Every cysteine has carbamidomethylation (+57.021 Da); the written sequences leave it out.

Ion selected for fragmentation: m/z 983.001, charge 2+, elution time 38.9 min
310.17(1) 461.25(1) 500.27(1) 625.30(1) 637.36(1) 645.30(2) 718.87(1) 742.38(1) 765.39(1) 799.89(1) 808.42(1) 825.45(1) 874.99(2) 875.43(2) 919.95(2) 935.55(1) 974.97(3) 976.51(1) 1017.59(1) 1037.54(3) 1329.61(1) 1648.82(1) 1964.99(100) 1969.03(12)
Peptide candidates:
#1 ESVVNNVADAESIFTNKK (confidence 60%)
Measured neutral mass: 1963.987 Da
Peak labels: 637.36 (y5); 1037.54 (y9); 718.87 (y13²⁺); 742.38 (b7); 625.30 (b6-H2O); 1964.99 (parent)

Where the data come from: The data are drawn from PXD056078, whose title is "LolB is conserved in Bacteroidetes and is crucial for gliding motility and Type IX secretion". The sample was sourced from Flavobacterium johnsoniae. The sample was digested using trypsin. Run on timsTOF Pro.